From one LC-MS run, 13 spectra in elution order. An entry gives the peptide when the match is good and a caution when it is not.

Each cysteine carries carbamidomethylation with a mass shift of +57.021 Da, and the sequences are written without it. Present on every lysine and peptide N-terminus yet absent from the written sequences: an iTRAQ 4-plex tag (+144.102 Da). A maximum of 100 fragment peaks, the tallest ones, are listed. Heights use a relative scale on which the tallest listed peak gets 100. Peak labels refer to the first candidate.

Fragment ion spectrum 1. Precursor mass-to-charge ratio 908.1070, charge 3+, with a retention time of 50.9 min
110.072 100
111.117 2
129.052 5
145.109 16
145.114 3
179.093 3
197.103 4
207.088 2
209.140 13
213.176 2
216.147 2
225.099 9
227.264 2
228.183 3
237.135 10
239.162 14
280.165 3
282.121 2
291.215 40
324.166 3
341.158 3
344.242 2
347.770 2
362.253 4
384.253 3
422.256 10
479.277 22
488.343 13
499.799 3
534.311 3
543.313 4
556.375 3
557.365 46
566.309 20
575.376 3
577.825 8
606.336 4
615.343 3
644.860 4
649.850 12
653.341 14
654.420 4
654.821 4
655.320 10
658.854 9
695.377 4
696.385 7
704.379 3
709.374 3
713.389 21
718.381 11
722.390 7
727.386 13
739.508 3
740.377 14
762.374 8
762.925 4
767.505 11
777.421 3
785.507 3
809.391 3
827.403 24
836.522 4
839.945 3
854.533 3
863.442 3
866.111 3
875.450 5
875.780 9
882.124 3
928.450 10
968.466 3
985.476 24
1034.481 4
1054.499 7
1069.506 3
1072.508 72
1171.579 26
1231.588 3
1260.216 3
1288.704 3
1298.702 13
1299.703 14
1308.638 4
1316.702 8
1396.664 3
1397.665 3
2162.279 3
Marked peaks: 110.072 imm H, 145.109 cleaved tag, 197.103 int. SH-CO, 207.088 int. SH-H2O, 209.140 int. HV-CO, 216.147 b1, 225.099 int. SH, 237.135 int. HV, 282.121 int. GSH, 291.215 y1, 324.166 int. SHV, 384.253 b5-H3PO4^2, 422.256 y2, 479.277 y3, 488.343 b2, 499.799 b8-H3PO4^2, 543.313 b9-H3PO4^2, 557.365 b3-H3PO4, 566.309 y4, 615.343 b11-H3PO4^2, 653.341 y5, 654.420 b4-H3PO4, 654.821 y12^2, 655.320 b11-H2O^2, 658.854 b12-H3PO4^2, 727.386 b13-H3PO4^2, 740.377 y6, 767.505 b5-H3PO4, 809.391 y7-H2O, 827.403 y7, 854.533 b6-H3PO4, 875.450 p-H3PO4^3, 875.780 p-H3PO4^3 isotope, 928.450 y8, 985.476 y9, 1054.499 y10-H2O, 1072.508 y10, 1171.579 y11, 1308.638 y12, 1316.702 b12-H3PO4, 1396.664 b12-H2O, 1397.665 b12-NH3
Top candidate: AKS(ph)PISSGSSGSHVSGTSSSSGMK, 50% / AKSPIS(ph)SGSSGSHVSGTSSSSGMK, 25% / AKSPISS(ph)GSSGSHVSGTSSSSGMK, 15%

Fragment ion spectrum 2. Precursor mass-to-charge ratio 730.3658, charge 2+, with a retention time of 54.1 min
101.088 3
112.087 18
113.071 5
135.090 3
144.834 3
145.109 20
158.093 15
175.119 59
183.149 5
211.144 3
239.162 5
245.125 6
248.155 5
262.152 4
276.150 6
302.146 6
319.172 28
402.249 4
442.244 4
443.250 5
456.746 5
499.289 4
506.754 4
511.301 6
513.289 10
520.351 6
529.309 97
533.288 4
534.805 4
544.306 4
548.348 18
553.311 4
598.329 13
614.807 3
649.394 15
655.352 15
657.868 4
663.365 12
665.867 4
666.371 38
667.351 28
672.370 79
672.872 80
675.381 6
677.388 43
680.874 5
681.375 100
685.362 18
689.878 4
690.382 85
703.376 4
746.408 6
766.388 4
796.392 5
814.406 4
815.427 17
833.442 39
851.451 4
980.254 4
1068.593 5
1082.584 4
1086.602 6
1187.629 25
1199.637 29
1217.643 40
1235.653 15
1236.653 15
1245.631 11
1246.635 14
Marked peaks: 112.087 imm R-NH3, 145.109 cleaved tag, 158.093 y1-NH3, 175.119 y1, 183.149 int. PL-CO, 211.144 int. PL, 245.125 y2-NH3, 248.155 a1, 262.152 y2, 276.150 b1, 302.146 y3-NH3, 319.172 y3, 402.249 int. KE, 511.301 y5-H2O, 520.351 a2, 529.309 y5, 548.348 b2, 598.329 y6-H3PO4, 649.394 a3, 677.388 b3, 681.375 p-H3PO4^2, 685.362 y7-H3PO4, 746.408 b4-H2O, 814.406 y8-H3PO4, 833.442 b5-H3PO4, 1086.602 y9-H3PO4, 1187.629 b9-H3PO4
Top candidate: MKESS(ph)PLGSR, 99%
Cleavages seen: 7 of 9

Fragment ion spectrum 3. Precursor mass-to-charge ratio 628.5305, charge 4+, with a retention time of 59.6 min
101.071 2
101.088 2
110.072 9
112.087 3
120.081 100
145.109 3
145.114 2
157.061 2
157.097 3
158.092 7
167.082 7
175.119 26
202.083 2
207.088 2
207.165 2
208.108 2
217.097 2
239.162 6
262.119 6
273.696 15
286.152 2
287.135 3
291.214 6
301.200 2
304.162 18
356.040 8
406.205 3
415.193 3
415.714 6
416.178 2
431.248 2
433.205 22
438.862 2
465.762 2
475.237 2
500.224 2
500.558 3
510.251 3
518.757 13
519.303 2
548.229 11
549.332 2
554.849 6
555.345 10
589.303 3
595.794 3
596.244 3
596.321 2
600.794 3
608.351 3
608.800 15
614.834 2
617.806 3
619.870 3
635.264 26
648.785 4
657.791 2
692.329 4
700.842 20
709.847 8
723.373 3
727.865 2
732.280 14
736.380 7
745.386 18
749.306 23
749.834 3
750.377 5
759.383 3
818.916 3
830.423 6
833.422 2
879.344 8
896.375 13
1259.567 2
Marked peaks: 110.072 imm H, 112.087 imm R-NH3, 120.081 imm F, 145.109 cleaved tag, 158.092 y1-NH3, 175.119 y1, 202.083 int. NS, 262.119 int. FN, 286.152 y2-H2O, 287.135 y2-NH3, 304.162 y2, 415.193 y3-H2O, 415.714 b5^2, 416.178 y3-NH3, 433.205 y3, 475.237 b6-H2O^2, 518.757 b7-H3PO4^2, 548.229 y4, 617.806 b9-H3PO4^2, 635.264 y5, 657.791 b9-H2O^2, 709.847 b11-H3PO4^2, 732.280 y6-NH3, 749.306 y6, 749.834 b11-H2O^2, 759.383 b12-H3PO4^2, 830.423 b5, 879.344 y7-NH3, 896.375 y7
Top candidate: ERERDHS(ph)PTPSVFNSDEER, 90% / ERERDHSPT(ph)PSVFNSDEER, 5%
Cleavages seen: 8 of 18

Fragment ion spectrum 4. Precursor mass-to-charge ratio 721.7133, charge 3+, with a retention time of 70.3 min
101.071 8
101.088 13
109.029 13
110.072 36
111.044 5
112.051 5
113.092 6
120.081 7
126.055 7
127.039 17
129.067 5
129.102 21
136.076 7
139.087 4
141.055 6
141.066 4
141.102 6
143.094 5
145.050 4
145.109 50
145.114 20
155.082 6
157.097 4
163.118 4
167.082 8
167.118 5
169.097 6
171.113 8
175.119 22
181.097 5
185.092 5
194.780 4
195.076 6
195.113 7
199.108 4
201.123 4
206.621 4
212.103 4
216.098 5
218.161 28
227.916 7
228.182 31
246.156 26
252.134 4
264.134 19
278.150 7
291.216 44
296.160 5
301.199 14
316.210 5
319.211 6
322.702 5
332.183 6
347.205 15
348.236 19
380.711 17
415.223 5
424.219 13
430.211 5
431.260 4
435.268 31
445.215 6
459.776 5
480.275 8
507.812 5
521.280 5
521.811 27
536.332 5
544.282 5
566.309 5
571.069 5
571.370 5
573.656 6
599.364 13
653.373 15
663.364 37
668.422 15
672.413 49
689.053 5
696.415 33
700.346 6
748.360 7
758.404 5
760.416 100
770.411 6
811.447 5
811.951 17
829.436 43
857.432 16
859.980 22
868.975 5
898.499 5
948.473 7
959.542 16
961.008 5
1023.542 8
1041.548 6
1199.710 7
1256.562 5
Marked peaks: 101.071 imm Q, 145.109 cleaved tag, 218.161 a1, 246.156 b1, 278.150 int. TPP-H2O, 291.216 y1, 296.160 int. TPP, 319.211 a2, 332.183 y5^2, 347.205 b2, 348.236 y2, 380.711 y6^2, 415.223 y7-H3PO4^2, 424.219 int. PPTQ, 435.268 y3, 521.811 b7^2, 566.309 y4, 599.364 int. PTQK, 653.373 b10-H3PO4^2, 663.364 y5, 689.053 p-H3PO4^3, 696.415 int. PPTQK, 760.416 y6, 770.411 b6, 811.447 y13-H3PO4^2, 829.436 y7-H3PO4, 859.980 y14-H3PO4^2, 1023.542 y9-H3PO4
Top candidate: TTPPTQKPPS(ph)PPMSGK, 98%
Cleavages seen: 10 of 15

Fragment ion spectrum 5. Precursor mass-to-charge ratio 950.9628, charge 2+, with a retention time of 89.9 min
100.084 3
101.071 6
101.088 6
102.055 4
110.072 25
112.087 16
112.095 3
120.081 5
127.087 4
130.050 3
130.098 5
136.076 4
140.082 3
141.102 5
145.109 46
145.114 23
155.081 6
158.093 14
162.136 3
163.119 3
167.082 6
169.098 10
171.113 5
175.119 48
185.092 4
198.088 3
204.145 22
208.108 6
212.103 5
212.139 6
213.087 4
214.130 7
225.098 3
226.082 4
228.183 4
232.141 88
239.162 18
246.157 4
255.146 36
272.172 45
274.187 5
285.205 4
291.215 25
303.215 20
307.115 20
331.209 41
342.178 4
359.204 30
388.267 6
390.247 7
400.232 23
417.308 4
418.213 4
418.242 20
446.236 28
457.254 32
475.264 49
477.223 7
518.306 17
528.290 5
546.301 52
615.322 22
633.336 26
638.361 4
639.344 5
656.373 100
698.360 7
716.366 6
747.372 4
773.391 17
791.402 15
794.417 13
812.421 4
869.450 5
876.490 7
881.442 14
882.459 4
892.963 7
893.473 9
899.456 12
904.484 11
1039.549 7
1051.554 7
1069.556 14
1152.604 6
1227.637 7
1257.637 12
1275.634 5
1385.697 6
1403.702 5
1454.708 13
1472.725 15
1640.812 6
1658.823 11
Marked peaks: 112.087 imm R-NH3, 145.109 cleaved tag, 158.093 y1-NH3, 167.082 int. SP-H2O, 171.113 int. GL, 175.119 y1, 185.092 int. SP, 204.145 a1, 232.141 b1, 255.146 y2-NH3, 272.172 y2, 303.215 a2, 331.209 b2, 342.178 y3-NH3, 359.204 y3, 390.247 a3, 400.232 b3-H2O, 418.242 b3, 446.236 y4, 457.254 b4-H2O, 475.264 b4, 518.306 a5, 528.290 b5-H2O, 546.301 b5, 615.322 b6-H2O, 633.336 b6, 638.361 y6-H2O, 639.344 y6-NH3, 656.373 y6, 716.366 b7-H2O, 773.391 b8-H2O, 791.402 b8, 812.421 y8-H3PO4, 876.490 a9, 899.456 y9-H3PO4, 904.484 b9, 1069.556 y11-H3PO4, 1257.637 y13-H3PO4, 1385.697 y15-H3PO4, 1472.725 y16-H3PO4
Top candidate: SVSGASTGLSSS(ph)PLSSPR, 75% / SVSGASTGLSS(ph)SPLSSPR, 20% / SVSGASTGLS(ph)SSPLSSPR, 5%

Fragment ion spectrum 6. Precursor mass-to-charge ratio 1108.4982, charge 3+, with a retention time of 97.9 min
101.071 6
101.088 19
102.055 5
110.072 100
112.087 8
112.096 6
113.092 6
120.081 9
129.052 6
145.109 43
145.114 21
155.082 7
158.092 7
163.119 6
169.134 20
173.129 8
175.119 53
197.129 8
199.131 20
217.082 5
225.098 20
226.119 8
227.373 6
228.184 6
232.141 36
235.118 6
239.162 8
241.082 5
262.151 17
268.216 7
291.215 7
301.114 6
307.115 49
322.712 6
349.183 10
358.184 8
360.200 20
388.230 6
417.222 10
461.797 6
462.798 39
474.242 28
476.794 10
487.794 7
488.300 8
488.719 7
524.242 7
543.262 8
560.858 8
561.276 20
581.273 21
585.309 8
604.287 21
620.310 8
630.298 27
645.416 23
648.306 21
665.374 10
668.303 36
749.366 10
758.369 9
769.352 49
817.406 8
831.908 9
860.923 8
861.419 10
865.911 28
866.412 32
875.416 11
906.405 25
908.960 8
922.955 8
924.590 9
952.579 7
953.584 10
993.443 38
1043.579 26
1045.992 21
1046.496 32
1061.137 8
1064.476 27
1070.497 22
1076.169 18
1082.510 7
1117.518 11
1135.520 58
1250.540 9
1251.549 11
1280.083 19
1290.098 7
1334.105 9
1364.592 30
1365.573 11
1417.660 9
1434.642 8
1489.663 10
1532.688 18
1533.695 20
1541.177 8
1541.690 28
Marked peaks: 101.071 imm Q, 102.055 imm E, 110.072 imm H, 112.087 imm R-NH3, 120.081 imm F, 145.109 cleaved tag, 158.092 y1-NH3, 175.119 y1, 225.098 int. SH, 232.141 b1, 262.151 y2, 301.114 int. NDA, 349.183 y3, 360.200 b2, 417.222 b3, 474.242 b4, 488.719 y9-NH3^2, 543.262 b5-H2O, 561.276 b5, 581.273 y5, 620.310 a6, 630.298 b6-H2O, 648.306 b6, 668.303 y6, 769.352 y7, 906.405 y8, 993.443 y9, 1045.992 b19-H3PO4^2, 1046.496 b19-H3PO4^2 isotope, 1064.476 y10, 1117.518 y11-H2O, 1135.520 y11, 1250.540 y12, 1251.549 y12 isotope, 1364.592 y13
Top candidate: SQGGSSPLS(ph)RENSTFSINDAASHTSTMSSR, 50% / SQGGSS(ph)PLSRENSTFSINDAASHTSTMSSR, 15% / SQGGSSPLSRENS(ph)TFSINDAASHTSTMSSR, 15% / SQGGSSPLSRENST(ph)FSINDAASHTSTMSSR, 5%

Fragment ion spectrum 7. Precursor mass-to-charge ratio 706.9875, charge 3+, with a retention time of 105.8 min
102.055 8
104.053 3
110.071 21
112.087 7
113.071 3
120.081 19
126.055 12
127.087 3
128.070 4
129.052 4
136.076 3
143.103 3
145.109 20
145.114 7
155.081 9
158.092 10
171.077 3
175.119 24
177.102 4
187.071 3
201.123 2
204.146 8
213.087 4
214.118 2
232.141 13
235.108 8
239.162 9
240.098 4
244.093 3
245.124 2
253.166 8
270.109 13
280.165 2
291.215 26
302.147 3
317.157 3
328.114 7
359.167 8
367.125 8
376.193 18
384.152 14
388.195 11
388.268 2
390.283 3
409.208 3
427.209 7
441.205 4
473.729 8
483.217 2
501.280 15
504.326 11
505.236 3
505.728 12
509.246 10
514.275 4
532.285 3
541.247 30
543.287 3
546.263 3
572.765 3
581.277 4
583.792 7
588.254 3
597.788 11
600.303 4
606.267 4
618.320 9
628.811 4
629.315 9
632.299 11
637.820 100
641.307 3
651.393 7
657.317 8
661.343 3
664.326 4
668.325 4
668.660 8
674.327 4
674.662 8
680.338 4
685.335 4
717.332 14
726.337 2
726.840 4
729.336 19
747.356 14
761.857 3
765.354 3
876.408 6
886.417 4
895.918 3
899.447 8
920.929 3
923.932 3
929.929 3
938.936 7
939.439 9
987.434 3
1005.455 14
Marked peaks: 102.055 imm E, 104.053 imm M, 112.087 imm R-NH3, 145.109 cleaved tag, 158.092 y1-NH3, 175.119 y1, 204.146 a1, 232.141 b1, 244.093 int. EGG, 245.124 y2-NH3, 302.147 y3-NH3, 359.167 y4-NH3, 376.193 y4, 388.195 b3-H3PO4, 501.280 b4-H3PO4, 505.236 y5, 572.765 y10-NH3^2, 581.277 y10^2, 618.320 y6, 628.811 y11-H2O^2, 637.820 y11^2, 674.327 p-H3PO4^3, 674.662 p-H3PO4^3 isotope, 747.356 y7, 876.408 y8, 923.932 b16-H3PO4^2, 987.434 y9-H2O, 1005.455 y9
Top candidate: SSS(ph)LMDIREEELEGGSR, 60% / SS(ph)SLMDIREEELEGGSR, 35% / S(ph)SSLMDIREEELEGGSR, 5%

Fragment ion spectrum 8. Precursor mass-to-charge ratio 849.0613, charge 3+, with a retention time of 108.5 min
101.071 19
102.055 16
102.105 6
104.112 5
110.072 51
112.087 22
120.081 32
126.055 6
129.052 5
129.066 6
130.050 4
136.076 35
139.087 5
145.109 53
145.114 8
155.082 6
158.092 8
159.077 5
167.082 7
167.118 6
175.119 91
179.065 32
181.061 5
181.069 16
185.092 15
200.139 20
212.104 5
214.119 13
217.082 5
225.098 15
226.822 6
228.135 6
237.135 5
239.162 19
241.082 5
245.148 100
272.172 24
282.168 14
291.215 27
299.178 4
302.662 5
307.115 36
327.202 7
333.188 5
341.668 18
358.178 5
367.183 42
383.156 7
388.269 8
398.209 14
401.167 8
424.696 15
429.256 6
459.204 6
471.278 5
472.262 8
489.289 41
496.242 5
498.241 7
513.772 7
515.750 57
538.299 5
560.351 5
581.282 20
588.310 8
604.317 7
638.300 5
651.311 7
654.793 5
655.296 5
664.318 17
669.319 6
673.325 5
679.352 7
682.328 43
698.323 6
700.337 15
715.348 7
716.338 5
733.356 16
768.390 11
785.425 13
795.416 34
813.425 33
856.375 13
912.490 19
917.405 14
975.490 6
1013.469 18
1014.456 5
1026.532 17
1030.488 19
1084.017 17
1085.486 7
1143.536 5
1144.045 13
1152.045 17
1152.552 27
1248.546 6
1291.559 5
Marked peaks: 102.055 imm E, 110.072 imm H, 112.087 imm R-NH3, 136.076 imm Y, 145.109 cleaved tag, 158.092 y1-NH3, 159.077 int. TG, 175.119 y1, 200.139 int. NI-CO, 214.119 int. VN, 217.082 int. SE, 228.135 int. NI, 245.148 y4^2, 282.168 b1, 302.662 y5^2, 327.202 int. LVN, 341.668 b5-H2O^2, 358.178 y6-H2O^2, 367.183 y6^2, 398.209 b6-H2O^2, 424.696 y7^2, 459.204 y8-H3PO4^2, 471.278 y4-H2O, 472.262 y4-NH3, 489.289 y4, 498.241 b3, 513.772 b8^2, 515.750 y9-H3PO4^2, 581.282 b4-H2O, 604.317 y5, 654.793 y11-H3PO4^2, 655.296 y11-H3PO4^2 isotope, 682.328 b5-H2O, 700.337 b5, 715.348 y6-H2O, 716.338 y6-NH3, 733.356 y6, 785.425 a6, 795.416 b6-H2O, 813.425 b6, 912.490 b7, 917.405 y8-H3PO4, 975.490 y17-H3PO4^2, 1026.532 b8, 1030.488 y9-H3PO4
Top candidate: HSETTLVNIYDLS(ph)DEDTGRR, 99%
Cleavages seen: 11 of 19

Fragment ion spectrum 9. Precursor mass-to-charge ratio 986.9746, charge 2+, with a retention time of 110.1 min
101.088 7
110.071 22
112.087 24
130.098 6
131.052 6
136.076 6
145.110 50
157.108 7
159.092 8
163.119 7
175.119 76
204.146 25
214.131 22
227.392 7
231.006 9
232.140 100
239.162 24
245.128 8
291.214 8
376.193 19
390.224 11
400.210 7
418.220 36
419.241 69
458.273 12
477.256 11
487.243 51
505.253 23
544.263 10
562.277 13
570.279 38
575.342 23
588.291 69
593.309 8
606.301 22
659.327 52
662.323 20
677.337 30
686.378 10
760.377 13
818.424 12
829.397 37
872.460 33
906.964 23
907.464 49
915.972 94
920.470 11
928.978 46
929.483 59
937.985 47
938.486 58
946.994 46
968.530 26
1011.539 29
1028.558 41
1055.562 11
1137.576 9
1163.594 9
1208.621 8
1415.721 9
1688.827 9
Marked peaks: 112.087 imm R-NH3, 145.110 cleaved tag, 157.108 y1-H2O, 159.092 imm W, 175.119 y1, 204.146 a1, 232.140 b1, 245.128 int. PF, 390.224 a2, 400.210 b2-H2O, 418.220 b2, 419.241 y3, 477.256 a3, 487.243 b3-H2O, 505.253 b3, 575.342 y4, 588.291 b4-H2O, 606.301 b4, 659.327 b5-H2O, 677.337 b5, 686.378 y5-H2O, 760.377 b6-H2O, 818.424 y7, 937.985 p-H3PO4^2, 938.486 p-H3PO4^2 isotope, 1011.539 y9-NH3, 1028.558 y9
Top candidate: SWSTATS(ph)PLGGERPFR, 95%
Cleavages seen: 10 of 15

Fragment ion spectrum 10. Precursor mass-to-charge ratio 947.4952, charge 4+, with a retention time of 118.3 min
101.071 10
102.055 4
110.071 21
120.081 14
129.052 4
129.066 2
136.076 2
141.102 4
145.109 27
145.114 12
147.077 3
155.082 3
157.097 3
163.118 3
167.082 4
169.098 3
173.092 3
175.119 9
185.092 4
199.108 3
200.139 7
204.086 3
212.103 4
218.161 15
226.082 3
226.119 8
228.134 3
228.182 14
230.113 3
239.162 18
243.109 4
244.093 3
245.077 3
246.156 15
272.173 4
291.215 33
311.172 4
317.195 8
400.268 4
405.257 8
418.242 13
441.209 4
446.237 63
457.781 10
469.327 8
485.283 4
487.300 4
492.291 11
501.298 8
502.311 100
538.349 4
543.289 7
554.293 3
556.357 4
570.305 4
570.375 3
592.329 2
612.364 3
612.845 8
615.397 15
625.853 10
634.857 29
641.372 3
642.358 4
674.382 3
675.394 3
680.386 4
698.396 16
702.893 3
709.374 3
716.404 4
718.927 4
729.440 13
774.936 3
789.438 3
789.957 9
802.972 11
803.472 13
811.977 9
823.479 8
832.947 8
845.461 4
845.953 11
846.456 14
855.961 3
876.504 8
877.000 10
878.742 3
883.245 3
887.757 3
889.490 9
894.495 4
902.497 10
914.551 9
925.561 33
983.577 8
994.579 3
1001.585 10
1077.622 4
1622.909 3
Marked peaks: 101.071 imm Q, 102.055 imm E, 120.081 imm F, 141.102 int. PA-CO, 145.109 cleaved tag, 157.097 int. SP-CO, 167.082 int. SP-H2O, 169.098 int. PA, 185.092 int. SP, 199.108 int. PT, 200.139 int. NL-CO, 212.103 int. PN, 218.161 a1, 228.134 int. NL, 230.113 int. TQ, 243.109 int. QN, 246.156 b1, 291.215 y1, 311.172 int. PVN, 317.195 b2, 405.257 y2, 418.242 a3, 441.209 int. PTQN, 446.237 b3, 457.781 b6^2, 469.327 int. PVK, 485.283 y3-NH3, 492.291 b7-H2O^2, 501.298 b7^2, 502.311 y3, 543.289 b4, 554.293 int. PTQNL, 556.357 int. PVKS, 615.397 y4, 634.857 b10-H3PO4^2, 642.358 b5, 729.440 y5, 811.977 y13-H3PO4^2, 914.551 b6, 925.561 y7, 983.577 b7-H2O, 994.579 y8-H3PO4, 1001.585 b7
Top candidate: TAEPVKSPTS(ph)PTQNLFPASKTS(ph)PVNLPNK, 65% / TAEPVKSPT(ph)SPTQNLFPASKTS(ph)PVNLPNK, 10% / TAEPVKS(ph)PTSPTQNLFPASKTS(ph)PVNLPNK, 5% / TAEPVKSPTS(ph)PTQNLFPAS(ph)KTSPVNLPNK, 5%

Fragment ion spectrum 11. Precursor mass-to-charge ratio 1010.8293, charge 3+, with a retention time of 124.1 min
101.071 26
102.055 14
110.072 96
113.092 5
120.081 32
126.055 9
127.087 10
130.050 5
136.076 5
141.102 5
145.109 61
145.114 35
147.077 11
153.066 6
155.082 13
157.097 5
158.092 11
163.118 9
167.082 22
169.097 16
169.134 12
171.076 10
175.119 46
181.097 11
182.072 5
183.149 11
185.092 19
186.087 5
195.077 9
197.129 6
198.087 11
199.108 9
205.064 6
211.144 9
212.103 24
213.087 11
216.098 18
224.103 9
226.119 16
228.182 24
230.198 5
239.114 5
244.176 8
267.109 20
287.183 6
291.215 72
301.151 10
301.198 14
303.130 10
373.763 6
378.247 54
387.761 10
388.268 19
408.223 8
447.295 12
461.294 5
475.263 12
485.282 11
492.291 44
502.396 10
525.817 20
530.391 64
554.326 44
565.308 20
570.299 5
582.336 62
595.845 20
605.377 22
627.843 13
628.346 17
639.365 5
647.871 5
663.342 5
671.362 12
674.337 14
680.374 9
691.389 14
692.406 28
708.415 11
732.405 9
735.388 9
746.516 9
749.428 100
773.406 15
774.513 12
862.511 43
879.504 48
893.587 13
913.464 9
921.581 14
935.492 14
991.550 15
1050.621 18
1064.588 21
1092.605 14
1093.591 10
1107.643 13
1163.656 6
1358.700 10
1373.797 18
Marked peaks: 101.071 imm Q, 102.055 imm E, 120.081 imm F, 145.109 cleaved tag, 230.198 a1, 291.215 y1, 303.130 int. SQS, 378.247 y2, 387.761 b4^2, 461.294 b5^2, 475.263 y3-NH3, 492.291 y3, 502.396 a2, 525.817 b6^2, 530.391 b2, 554.326 b7^2, 605.377 y4, 627.843 b8^2, 628.346 b8^2 isotope, 671.362 b9^2, 692.406 y5, 732.405 y6-NH3, 735.388 b10^2, 746.516 a4, 749.428 y6, 774.513 b4, 862.511 y7, 893.587 a5, 921.581 b5, 991.550 y8, 1050.621 b6, 1092.605 y9, 1107.643 b7
Top candidate: LKPFFEGM(ox)SQSS(ph)SQTEIGSLNSK, 35% / LKPFFEGM(ox)SQS(ph)SSQTEIGSLNSK, 30% / LKPFFEGM(ox)SQSSS(ph)QTEIGSLNSK, 30%

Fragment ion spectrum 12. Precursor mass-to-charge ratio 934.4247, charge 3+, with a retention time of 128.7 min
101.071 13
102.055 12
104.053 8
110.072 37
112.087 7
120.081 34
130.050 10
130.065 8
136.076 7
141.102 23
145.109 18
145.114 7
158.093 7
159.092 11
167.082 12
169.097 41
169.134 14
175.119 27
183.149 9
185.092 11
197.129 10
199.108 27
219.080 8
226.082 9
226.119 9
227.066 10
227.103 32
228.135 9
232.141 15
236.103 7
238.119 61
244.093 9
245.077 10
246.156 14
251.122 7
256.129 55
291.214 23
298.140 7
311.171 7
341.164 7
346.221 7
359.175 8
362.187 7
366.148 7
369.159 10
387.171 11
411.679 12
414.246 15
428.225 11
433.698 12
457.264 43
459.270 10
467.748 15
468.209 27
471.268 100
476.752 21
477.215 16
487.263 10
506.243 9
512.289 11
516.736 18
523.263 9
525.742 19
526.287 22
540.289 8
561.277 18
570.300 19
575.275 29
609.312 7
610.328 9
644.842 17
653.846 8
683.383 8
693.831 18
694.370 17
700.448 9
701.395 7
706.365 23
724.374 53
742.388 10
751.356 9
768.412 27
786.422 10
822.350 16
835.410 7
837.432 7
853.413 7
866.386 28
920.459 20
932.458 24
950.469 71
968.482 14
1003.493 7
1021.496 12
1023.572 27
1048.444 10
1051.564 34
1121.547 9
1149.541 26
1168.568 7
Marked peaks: 102.055 imm E, 104.053 imm M, 112.087 imm R-NH3, 120.081 imm F, 141.102 int. PA-CO, 145.109 cleaved tag, 158.093 y1-NH3, 167.082 int. SP-H2O, 169.097 int. PA, 169.134 int. PV-CO, 175.119 y1, 185.092 int. SP, 197.129 int. PV, 199.108 int. PE-CO, 219.080 int. SM, 226.119 int. PGA, 227.103 int. PE, 232.141 b1, 238.119 int. PAS-H2O, 246.156 y2, 256.129 int. PAS, 298.140 int. APE, 366.148 int. SMF, 387.171 int. PASM, 411.679 y8^2, 428.225 b7-H3PO4^2, 433.698 b6^2, 457.264 b3-H3PO4, 468.209 b7-H2O^2, 471.268 y5, 476.752 b8-H3PO4^2, 477.215 b7^2, 516.736 b8-H2O^2, 525.742 b8^2, 526.287 b9-H3PO4^2, 540.289 y6-H3PO4, 575.275 b9^2, 610.328 b11-H3PO4^2, 653.846 b12-H3PO4^2, 693.831 b12-H2O^2, 724.374 y8-H3PO4, 751.356 b5, 768.412 b6-H3PO4, 822.350 y8, 853.413 y9-H3PO4, 866.386 b6, 950.469 y10-H3PO4, 1048.444 y10, 1051.564 b9-H3PO4, 1121.547 a9, 1149.541 b9, 1168.568 y12-H3PO4
Top candidate: SRS(ph)PVDSPVPASMFAPEPSS(ph)PGAAR, 90%
Cleavages seen: 11 of 24

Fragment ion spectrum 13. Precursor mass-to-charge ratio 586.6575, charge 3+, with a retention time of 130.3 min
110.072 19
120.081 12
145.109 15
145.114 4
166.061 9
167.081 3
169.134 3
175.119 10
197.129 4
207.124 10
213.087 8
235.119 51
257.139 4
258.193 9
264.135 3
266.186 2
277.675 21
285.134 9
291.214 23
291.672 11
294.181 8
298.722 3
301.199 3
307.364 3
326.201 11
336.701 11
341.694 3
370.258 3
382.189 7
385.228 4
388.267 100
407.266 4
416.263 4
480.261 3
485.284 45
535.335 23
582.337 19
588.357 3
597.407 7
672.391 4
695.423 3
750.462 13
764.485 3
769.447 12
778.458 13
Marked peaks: 110.072 imm H, 120.081 imm F, 145.109 cleaved tag, 169.134 int. PV-CO, 197.129 int. PV, 207.124 int. PH-CO, 235.119 int. PH, 257.139 int. HF-CO, 258.193 b1, 285.134 int. HF, 291.214 y1, 294.181 int. PPV, 336.701 y4^2, 370.258 y2-H2O, 382.189 int. PHF, 385.228 y5^2, 388.267 y2, 407.266 int. PPVL, 416.263 b3, 485.284 b4-H3PO4, 535.335 y3, 582.337 b5-H3PO4, 588.357 y9^2, 672.391 y4, 769.447 y5, 778.458 b7-H3PO4
Top candidate: LTGS(ph)PPVLPHFPK, 99%
Cleavages seen: 8 of 12

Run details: The specimen is from Mus musculus. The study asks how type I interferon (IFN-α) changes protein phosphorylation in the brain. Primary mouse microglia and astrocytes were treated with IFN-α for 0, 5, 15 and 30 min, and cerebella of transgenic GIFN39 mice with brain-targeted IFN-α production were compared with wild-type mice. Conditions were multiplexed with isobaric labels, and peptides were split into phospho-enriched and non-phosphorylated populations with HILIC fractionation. Recorded for this sample: material: primary astrocytes; extract: singly phosphorylated peptides; fraction: 2. Peptides were produced with trypsin as the protease. Instrument used: Q Exactive.